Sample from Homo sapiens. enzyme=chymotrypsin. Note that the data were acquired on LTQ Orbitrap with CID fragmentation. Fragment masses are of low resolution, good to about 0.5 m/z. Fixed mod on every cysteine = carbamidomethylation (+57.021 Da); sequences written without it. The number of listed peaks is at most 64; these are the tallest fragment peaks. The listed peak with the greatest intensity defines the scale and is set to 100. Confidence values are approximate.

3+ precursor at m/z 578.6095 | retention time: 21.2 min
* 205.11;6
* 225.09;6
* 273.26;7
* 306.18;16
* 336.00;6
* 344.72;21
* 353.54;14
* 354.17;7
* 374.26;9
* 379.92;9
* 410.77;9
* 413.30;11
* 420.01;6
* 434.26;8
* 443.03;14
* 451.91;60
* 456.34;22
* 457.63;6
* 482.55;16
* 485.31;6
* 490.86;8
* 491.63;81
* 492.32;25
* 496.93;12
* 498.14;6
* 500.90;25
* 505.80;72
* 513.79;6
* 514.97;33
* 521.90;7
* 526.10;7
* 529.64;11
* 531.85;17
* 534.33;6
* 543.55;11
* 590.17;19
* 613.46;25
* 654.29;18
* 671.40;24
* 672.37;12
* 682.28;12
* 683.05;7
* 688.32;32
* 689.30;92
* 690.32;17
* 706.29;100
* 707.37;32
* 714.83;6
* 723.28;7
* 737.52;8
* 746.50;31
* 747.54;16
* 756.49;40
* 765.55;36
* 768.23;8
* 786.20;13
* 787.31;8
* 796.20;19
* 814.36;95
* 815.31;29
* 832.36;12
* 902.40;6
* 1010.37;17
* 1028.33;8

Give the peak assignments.
205.11 -> y1, 306.18 -> y2, 434.26 -> y3, 706.29 -> y6, 902.40 -> y8, 451.91 -> y8 2+, 531.85 -> y9 2+, 682.28 -> y12 2+, 746.50 -> y13 2+, 832.36 -> b7, 1028.33 -> b9, 514.97 -> b9 2+, 714.83 -> b13 2+, 765.55 -> b14 2+, 737.52 -> y13-H2O 2+, 225.09 -> b2-H2O, 654.29 -> b6-H2O, 456.34 -> b8-H2O 2+, 1010.37 -> b9-H2O, 505.80 -> b9-H2O 2+, 613.46 -> b11-H2O 2+, 756.49 -> b14-H2O 2+, 707.37 -> y6 isotope

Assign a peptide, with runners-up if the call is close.
1. EIKEGDCPVQSGKTW - 99%

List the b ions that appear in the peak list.
b7, b9, b13 and b14.

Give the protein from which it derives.
Kininogen-1 (KNG1, P01042), residues 77 to 91.